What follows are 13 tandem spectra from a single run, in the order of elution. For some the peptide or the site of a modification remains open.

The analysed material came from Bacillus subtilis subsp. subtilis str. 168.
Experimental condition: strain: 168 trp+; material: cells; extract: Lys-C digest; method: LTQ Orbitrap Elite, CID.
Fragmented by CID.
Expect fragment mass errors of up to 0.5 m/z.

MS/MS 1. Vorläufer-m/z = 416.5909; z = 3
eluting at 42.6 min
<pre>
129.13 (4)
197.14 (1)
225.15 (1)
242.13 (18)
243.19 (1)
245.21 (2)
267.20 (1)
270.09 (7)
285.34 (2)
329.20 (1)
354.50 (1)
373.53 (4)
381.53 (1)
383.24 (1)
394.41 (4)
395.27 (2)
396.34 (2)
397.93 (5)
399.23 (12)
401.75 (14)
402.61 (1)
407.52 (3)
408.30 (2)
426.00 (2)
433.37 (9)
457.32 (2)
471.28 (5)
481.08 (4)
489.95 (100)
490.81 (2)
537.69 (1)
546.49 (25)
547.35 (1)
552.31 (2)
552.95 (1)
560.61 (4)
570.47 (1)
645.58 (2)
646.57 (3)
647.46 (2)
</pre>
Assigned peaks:
457.32  y4
397.93  y7++
433.37  y8++
489.95  y9++
546.49  y10++
270.09  b2
396.34  b7++
242.13  a2
Potential peptides:
1. [Carbamidomethyl]-VLLASHLGRPK, probability 85%
2. anything else, probability 15%

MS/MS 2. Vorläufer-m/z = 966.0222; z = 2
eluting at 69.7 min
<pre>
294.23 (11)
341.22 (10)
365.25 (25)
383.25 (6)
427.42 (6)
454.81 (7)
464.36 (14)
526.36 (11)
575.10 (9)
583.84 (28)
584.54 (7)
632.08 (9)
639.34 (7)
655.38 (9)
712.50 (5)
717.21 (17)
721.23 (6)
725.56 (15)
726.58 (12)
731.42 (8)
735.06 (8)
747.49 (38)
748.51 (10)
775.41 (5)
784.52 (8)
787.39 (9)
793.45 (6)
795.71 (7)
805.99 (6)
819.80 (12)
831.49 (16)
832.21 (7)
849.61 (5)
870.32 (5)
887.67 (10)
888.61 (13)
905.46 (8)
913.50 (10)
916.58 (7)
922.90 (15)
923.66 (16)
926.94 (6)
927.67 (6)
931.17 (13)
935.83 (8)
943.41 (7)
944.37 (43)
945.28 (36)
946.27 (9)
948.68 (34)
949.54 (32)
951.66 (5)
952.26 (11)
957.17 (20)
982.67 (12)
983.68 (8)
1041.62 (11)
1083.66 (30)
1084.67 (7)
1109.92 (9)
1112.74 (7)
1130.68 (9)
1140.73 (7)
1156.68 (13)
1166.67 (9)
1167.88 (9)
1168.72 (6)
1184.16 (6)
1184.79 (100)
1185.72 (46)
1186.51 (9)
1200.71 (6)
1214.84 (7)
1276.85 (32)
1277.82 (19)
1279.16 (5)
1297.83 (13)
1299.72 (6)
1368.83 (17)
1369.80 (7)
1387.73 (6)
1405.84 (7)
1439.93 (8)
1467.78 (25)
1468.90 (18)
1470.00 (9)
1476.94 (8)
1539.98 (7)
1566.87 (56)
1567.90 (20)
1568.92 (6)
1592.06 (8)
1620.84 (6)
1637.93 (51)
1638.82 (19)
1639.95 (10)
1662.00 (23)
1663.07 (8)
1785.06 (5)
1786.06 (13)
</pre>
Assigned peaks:
294.23  y2
365.25  y3
464.36  y4
747.49  y7
1276.85  y12
1405.84  y13
1476.94  y14
1662.00  y16
341.22  b3
526.36  b5
655.38  b6
712.50  b7
982.67  b9
1083.66  b10
1184.79  b11
1368.83  b13
1467.78  b14
1566.87  b15
1637.93  b16
1785.06  b17
1387.73  y13-H2O
1166.67  b11-H2O
1620.84  b16-NH3
427.42  a4
1156.68  a11
831.49  y8-NH3 or y16++
957.17  precursor-H2O++
748.51  y7 13C
983.68  b9 13C
1084.67  b10 13C
1185.72  b11 13C
1277.82  y12 13C
1369.80  b13 13C
1468.90  b14 13C
1567.90  b15 13C
1638.82  b16 13C
1663.07  y16 13C
Potential peptides:
1. [Carbamidomethyl]-VIANAEGNRTTPSVVAFK, probability 75%
2. anything else, probability 25%

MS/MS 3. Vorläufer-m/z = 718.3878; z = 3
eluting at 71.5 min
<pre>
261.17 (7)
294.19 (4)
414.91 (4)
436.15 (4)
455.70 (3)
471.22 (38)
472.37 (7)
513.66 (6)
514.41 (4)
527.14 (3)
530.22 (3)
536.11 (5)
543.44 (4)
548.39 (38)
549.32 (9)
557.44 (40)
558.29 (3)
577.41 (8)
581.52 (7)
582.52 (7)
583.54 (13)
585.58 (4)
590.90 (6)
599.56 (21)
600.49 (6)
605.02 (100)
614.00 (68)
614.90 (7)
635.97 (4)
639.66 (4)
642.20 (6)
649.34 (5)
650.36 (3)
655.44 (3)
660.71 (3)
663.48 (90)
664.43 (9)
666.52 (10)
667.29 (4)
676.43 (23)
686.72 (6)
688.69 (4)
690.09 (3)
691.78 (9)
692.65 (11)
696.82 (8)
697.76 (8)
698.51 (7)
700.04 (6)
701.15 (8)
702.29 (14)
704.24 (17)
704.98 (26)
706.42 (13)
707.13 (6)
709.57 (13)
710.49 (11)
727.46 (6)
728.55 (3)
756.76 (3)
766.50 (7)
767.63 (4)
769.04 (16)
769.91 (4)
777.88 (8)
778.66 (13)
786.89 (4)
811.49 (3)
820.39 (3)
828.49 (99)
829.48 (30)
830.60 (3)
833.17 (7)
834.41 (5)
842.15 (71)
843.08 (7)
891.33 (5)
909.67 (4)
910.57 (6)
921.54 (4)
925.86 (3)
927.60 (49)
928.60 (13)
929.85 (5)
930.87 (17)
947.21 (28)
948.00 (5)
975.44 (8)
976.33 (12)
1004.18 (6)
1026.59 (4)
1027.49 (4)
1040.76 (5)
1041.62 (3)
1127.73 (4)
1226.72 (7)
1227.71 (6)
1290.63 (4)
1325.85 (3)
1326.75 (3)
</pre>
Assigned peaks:
471.22  y5
599.56  y6
727.46  y7
828.49  y8
927.60  y9
1040.76  y10
1127.73  y11
1290.63  y12
930.87  y18++
666.52  y19+++
294.19  b2
709.57  b6
766.50  b7
1026.59  b9
557.44  b10++
1226.72  b11
614.00  b11++
1325.85  b12
663.48  b12++
842.15  b15++
947.21  b17++
975.44  b18++
1004.18  b19++
548.39  b10-H2O++
605.02  b11-H2O++
704.98  b13-H2O++
769.04  b14-H2O++
472.37  y5 13C
600.49  y6 13C
728.55  y7 13C
767.63  b7 13C
829.48  y8 13C
928.60  y9 13C
1041.62  y10 13C
1227.71  b11 13C
Potential peptides:
1. [Carbamyl]-LHARSTGPYSLVTQQPLGGK, probability 80%
2. anything else, probability 20%

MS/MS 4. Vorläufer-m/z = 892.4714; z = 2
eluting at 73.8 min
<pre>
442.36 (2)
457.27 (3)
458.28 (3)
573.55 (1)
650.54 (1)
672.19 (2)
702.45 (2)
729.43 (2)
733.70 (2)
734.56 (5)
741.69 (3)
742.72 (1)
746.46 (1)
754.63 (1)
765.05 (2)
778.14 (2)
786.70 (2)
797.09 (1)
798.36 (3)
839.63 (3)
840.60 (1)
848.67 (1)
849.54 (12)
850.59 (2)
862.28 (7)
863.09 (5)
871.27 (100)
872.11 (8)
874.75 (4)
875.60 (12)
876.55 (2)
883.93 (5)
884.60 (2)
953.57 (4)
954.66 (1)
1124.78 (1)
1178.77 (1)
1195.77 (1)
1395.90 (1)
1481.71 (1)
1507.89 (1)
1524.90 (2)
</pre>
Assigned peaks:
702.45  y6
839.63  y7
953.57  y8
672.19  y11++
786.70  y13++
1524.90  b13
840.60  y7 13C
954.66  y8 13C
Potential peptides:
1. VLNDFAK[Carbamyl]NHEALEIK, probability 40%
2. anything else, probability 60%

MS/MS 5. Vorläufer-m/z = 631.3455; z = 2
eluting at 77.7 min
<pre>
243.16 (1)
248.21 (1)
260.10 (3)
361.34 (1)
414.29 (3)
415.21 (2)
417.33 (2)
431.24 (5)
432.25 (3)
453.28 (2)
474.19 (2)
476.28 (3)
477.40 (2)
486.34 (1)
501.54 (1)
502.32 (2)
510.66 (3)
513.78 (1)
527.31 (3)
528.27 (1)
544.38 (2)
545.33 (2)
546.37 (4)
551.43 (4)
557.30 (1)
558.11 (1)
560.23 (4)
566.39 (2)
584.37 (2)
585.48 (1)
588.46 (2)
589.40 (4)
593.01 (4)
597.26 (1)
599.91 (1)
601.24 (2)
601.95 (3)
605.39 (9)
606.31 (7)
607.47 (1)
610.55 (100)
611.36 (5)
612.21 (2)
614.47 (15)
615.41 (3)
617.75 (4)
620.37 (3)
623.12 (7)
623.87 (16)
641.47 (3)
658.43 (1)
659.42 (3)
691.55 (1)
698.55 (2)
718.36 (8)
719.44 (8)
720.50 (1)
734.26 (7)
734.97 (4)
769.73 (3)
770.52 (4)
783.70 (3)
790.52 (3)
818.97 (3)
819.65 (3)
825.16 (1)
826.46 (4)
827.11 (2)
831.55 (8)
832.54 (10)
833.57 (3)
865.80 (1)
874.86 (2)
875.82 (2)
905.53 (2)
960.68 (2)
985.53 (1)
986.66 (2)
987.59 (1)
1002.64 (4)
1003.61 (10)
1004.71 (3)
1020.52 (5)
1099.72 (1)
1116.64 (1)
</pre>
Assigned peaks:
476.28  y4
605.39  y5
718.36  y6
831.55  y7
1002.64  y8
260.10  b2
431.24  b3
544.38  b4
414.29  b3-NH3
527.31  b4-NH3
Potential peptides:
1. MQK[Carbamyl]LIEDITK, probability 40%
2. anything else, probability 60%

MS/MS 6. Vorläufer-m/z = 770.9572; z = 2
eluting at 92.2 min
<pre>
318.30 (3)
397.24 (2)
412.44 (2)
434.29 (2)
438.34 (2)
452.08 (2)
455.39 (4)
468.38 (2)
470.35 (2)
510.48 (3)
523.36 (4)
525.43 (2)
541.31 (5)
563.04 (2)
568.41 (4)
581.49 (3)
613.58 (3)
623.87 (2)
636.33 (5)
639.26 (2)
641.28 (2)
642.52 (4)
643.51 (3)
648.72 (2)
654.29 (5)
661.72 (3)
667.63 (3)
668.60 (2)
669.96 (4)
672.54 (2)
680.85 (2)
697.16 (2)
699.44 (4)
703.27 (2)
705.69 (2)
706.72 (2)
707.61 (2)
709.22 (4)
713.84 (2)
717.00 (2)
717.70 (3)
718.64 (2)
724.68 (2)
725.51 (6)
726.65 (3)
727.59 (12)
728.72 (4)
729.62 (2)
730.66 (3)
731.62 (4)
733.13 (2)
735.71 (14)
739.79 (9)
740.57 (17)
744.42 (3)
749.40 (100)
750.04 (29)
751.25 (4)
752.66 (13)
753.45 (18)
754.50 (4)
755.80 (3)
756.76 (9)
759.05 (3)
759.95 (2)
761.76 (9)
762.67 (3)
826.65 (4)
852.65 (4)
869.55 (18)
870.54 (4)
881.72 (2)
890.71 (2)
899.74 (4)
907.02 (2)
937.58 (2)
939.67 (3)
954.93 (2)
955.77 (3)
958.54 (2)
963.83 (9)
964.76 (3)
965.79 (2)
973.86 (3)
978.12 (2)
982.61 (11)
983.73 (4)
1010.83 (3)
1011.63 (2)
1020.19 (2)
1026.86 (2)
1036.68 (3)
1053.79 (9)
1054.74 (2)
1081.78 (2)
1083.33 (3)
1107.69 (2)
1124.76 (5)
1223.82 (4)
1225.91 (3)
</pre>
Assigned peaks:
318.30  y2
455.39  y3
568.41  y4
667.63  y5
869.55  y7
982.61  y8
1053.79  y9
1124.76  y10
1225.91  y11
672.54  b7
1223.82  b12
1036.68  y9-NH3
1107.69  y10-NH3
541.31  b6-H2O
761.76  precursor-H2O++
870.54  y7 13C
983.73  y8 13C
1054.74  y9 13C
Potential peptides:
1. TTLTAAITTVLHK[Carbamyl]K, probability 90%

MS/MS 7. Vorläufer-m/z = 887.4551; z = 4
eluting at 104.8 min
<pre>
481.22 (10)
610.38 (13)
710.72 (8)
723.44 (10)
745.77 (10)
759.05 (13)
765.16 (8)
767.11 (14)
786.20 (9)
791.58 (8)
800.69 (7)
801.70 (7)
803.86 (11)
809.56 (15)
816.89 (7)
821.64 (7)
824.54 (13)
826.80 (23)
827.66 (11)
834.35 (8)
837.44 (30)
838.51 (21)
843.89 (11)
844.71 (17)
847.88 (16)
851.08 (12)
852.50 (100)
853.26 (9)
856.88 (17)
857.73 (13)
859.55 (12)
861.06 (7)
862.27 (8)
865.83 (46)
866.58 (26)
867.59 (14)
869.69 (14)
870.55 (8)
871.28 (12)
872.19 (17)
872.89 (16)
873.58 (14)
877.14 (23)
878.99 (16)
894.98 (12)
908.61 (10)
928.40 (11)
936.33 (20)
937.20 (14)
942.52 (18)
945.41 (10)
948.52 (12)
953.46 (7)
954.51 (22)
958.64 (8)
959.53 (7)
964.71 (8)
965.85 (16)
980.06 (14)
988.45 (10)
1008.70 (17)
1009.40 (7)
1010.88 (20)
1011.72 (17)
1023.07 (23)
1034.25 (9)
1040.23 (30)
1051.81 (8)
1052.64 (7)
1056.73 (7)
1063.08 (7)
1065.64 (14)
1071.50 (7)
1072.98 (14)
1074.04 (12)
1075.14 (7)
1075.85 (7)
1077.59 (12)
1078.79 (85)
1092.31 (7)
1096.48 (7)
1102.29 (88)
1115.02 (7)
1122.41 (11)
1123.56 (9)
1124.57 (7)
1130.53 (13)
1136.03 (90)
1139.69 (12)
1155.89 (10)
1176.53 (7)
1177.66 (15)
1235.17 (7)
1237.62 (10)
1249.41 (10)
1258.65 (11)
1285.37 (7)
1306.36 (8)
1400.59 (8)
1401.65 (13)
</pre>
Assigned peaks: none
Potential peptides: unassigned

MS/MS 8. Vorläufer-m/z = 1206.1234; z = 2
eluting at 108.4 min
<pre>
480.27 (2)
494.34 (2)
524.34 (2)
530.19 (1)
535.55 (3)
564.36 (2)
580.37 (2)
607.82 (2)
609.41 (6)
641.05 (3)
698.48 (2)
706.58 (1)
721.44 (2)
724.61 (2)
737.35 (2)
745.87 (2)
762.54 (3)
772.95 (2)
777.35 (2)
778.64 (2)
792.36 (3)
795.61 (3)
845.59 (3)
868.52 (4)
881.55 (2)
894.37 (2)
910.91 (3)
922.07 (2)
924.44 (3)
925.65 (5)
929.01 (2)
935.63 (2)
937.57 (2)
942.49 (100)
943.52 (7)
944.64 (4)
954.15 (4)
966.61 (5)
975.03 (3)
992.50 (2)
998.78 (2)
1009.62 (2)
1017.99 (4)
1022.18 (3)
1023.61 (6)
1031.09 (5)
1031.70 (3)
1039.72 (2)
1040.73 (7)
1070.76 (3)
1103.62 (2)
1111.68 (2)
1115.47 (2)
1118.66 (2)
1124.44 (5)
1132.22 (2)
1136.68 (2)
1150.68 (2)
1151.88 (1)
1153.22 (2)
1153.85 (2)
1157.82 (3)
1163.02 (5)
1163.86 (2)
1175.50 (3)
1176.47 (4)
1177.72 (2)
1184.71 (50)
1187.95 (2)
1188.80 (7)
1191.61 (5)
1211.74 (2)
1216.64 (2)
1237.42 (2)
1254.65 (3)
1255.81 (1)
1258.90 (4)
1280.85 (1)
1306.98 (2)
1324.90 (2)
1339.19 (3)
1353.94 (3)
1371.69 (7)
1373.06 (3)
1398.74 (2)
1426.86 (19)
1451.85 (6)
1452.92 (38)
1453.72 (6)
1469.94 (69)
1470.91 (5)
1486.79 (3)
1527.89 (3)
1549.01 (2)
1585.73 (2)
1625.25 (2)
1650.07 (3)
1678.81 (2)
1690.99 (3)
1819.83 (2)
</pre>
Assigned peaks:
845.59  y7
942.49  y8
1070.76  y9
1157.82  y10
1258.90  y11
1486.79  y13
1650.07  y14
564.36  b4
762.54  b6
925.65  b7
1040.73  b8
1254.65  b10
1469.94  b12
1353.94  y12-H2O
1023.61  b8-NH3
1136.68  b9-NH3
1324.90  b11-NH3
1451.85  b12-H2O
1452.92  b12-NH3
1549.01  b13-H2O
943.52  y8 13C
1255.81  b10 13C
1453.72  b12-NH3 13C
1470.91  b12 13C
Potential peptides:
1. [Carbamyl]-HINRVVYDITSKPPATIEWE, probability 85%
2. anything else, probability 15%

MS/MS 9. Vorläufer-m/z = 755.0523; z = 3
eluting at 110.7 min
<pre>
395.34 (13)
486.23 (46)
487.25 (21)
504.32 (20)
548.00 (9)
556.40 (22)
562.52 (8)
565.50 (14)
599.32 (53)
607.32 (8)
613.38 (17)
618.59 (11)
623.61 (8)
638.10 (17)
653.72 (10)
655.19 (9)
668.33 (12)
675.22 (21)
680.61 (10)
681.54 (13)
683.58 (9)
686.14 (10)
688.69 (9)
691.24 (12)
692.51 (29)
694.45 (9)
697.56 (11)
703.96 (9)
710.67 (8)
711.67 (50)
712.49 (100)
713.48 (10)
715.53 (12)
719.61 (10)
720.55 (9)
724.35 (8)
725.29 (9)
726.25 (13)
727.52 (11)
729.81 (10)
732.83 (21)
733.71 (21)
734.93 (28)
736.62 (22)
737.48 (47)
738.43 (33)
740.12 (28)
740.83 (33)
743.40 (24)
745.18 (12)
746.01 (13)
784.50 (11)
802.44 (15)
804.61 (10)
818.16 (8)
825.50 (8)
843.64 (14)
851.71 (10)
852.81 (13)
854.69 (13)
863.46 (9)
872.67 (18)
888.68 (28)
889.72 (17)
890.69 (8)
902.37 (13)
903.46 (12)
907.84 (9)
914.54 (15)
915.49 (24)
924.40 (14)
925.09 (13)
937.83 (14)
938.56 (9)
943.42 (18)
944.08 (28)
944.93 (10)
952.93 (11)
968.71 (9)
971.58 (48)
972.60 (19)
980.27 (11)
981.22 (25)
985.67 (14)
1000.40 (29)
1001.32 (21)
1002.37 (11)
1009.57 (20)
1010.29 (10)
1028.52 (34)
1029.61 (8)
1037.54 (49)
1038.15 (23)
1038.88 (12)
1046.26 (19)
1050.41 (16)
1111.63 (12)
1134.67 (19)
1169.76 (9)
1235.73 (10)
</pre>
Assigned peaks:
613.38  y5
712.49  y6
843.64  y7
914.54  y8
971.58  y9
486.23  y9++
1134.67  y10
1235.73  y11
618.59  y11++
802.44  b7
915.49  b8
1028.52  b9
565.50  b10++
825.50  y7-H2O
675.22  y12++ or b12++
713.48  y6 13C
972.60  y9 13C
1029.61  b9 13C
Potential peptides:
1. [Carbamyl]-REGTDLSIITYGAMVHESLK, probability 75%
2. anything else, probability 25%

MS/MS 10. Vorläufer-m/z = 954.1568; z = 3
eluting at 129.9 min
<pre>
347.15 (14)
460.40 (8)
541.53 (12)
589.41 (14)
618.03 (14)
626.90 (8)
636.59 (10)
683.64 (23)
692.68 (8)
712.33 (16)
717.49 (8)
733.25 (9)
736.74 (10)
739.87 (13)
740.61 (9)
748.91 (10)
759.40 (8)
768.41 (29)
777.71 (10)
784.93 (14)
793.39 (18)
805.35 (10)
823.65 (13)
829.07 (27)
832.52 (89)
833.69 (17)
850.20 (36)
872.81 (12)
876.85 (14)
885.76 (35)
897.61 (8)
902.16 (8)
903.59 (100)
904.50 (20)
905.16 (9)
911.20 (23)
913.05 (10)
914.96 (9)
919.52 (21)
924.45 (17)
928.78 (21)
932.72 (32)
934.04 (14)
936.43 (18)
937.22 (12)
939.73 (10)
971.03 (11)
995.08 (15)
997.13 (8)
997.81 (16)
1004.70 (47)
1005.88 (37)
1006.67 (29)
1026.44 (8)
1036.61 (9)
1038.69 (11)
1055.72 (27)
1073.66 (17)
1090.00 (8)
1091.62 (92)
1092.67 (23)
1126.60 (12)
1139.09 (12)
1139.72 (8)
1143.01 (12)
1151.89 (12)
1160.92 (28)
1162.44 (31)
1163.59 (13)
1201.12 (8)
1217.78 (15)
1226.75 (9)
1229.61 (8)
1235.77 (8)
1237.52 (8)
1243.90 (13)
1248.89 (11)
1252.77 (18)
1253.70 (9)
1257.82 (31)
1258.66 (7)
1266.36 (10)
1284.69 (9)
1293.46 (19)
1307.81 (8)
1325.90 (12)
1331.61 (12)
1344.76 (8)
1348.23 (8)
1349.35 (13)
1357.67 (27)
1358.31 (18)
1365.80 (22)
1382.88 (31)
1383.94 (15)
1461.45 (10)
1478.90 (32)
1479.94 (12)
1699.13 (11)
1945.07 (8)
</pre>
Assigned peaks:
347.15  y3
460.40  y4
589.41  y5
717.49  y6
832.52  y7
903.59  y8
1004.70  y9
1091.62  y10
1382.88  y13
805.35  y15++
934.04  y17++
1160.92  y21++
1217.78  y22++
541.53  b5
823.65  b8
1252.77  b11
626.90  b11++
1365.80  b12
1478.90  b13
1699.13  b15
885.76  b16++
1201.12  b22++
1257.82  b23++
1293.46  b24++
1357.67  b25++
1307.81  y12-H2O
1235.77  b11-NH3
1248.89  b23-H2O++
850.20  b15++ or y23+++
833.69  y7 13C
904.50  y8 13C
1005.88  y9 13C
1092.67  y10 13C
1253.70  b11 13C
1383.94  y13 13C
1479.94  b13 13C
Potential peptides:
1. IISINPANK[Carbamyl]EEIIGYASTADQELAEK, probability 80%
2. anything else, probability 20%

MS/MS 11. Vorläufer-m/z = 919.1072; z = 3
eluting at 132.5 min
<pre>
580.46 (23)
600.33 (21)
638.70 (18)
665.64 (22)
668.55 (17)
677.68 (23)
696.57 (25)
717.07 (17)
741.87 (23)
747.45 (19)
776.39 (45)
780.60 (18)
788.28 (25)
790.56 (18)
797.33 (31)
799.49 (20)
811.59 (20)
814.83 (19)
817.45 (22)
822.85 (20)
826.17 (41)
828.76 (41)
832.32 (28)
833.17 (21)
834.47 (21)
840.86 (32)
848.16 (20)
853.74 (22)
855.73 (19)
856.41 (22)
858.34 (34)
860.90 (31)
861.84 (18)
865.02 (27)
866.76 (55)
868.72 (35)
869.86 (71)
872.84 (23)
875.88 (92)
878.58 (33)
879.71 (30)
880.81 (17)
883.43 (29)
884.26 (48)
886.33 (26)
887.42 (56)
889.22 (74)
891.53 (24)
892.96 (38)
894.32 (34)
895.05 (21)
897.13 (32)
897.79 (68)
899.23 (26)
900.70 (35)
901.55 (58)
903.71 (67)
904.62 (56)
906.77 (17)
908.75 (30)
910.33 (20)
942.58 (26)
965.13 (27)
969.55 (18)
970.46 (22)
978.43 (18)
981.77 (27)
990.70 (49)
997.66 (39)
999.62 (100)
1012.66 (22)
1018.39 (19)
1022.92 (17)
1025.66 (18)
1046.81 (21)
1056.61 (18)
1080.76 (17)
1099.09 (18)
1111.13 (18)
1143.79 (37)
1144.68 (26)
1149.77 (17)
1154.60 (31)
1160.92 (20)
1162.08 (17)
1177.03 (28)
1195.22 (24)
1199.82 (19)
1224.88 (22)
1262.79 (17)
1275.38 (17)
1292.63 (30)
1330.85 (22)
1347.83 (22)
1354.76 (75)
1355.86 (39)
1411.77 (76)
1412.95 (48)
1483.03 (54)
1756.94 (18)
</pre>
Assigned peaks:
696.57  y6
811.59  y7
999.62  y9
884.26  y16++
990.70  y18++
1292.63  y24++
776.39  b7
1330.85  b12
1756.94  b16
970.46  b9-H2O
1195.22  b22-H2O++
Potential peptides:
1. [Carbamyl]-QAGYEAIIVNNNPETVSTDFSISDK, probability 35%
2. anything else, probability 65%

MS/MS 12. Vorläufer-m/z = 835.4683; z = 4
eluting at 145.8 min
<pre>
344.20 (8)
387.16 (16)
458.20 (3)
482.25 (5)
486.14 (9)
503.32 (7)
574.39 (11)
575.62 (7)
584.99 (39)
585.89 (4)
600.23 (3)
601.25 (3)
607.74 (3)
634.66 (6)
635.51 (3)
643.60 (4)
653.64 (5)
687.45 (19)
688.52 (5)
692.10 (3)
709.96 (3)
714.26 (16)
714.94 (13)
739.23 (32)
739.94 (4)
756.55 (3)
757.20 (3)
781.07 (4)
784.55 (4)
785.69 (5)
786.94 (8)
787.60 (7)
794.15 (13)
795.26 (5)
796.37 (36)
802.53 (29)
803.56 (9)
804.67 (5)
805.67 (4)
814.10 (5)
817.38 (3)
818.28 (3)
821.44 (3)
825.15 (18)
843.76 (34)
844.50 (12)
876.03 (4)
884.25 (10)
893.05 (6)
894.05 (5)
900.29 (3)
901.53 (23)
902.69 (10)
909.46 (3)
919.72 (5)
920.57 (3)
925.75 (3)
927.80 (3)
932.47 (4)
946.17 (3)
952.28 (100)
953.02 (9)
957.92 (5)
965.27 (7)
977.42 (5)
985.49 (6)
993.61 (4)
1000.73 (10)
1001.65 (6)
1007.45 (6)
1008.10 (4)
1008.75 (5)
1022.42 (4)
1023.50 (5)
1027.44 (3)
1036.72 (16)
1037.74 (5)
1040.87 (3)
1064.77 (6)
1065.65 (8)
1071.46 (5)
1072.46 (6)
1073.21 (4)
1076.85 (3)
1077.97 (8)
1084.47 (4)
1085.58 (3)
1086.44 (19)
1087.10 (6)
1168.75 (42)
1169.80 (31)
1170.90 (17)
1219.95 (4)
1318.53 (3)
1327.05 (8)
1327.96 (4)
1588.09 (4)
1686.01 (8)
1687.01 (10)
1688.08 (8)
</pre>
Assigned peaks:
503.32  y4
574.39  y5
687.45  y6
344.20  y6++
802.53  y7
901.53  y8
1000.73  y9
1168.75  y11
584.99  y11++
786.94  y15++
844.50  y16++
952.28  y26+++
387.16  b3
486.14  b4
884.25  b15++
1008.10  b17++
1036.72  b18++
1086.44  b19++
1327.05  b24++
784.55  y7-H2O
688.52  y6 13C
803.56  y7 13C
902.69  y8 13C
1001.65  y9 13C
1169.80  y11 13C
Potential peptides:
1. [Carbamyl]-DIDVPFKPSRVILQDFTGVPAVVDLASLRK, probability 65%
2. anything else, probability 35%

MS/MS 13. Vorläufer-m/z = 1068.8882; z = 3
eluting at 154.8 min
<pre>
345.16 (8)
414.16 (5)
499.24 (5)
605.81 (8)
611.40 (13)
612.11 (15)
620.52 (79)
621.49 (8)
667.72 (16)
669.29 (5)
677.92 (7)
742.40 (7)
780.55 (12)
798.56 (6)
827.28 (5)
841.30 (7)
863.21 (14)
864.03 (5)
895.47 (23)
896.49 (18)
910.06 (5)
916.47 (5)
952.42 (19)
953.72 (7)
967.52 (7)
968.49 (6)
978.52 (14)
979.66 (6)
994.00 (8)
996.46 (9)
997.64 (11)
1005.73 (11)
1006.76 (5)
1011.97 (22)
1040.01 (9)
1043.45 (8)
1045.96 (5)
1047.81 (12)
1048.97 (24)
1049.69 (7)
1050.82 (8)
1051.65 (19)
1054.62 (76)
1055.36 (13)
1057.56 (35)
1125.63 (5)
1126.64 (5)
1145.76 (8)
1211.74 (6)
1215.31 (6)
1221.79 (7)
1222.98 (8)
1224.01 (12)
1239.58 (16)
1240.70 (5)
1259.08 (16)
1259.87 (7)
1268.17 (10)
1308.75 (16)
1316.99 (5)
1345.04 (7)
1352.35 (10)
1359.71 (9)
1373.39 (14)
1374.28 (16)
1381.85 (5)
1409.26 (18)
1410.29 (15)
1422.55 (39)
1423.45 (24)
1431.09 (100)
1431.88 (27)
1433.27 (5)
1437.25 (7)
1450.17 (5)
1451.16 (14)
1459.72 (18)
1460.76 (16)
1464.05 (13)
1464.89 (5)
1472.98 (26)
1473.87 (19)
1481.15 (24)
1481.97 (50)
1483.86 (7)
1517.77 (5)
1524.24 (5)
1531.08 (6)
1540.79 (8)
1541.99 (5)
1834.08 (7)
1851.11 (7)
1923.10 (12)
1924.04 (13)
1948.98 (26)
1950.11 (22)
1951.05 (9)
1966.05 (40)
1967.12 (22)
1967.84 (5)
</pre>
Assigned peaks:
345.16  y3
1239.58  y11
677.92  y12++
1483.86  y13
1540.79  y14
863.21  y16++
1268.17  y23++
1011.97  y27+++
414.16  b3
742.40  b6
841.30  b7
997.64  b8
499.24  b8++
1851.11  b16
1966.05  b17
1316.99  b23++
1373.39  b24++
1431.09  b25++
1834.08  b16-NH3
1240.70  y11 13C
1541.99  y14 13C
Potential peptides:
1. [Carbamyl]-EQIEQAVRQILEAIGEDPNREGLLDTPK, probability 80%
2. anything else, probability 20%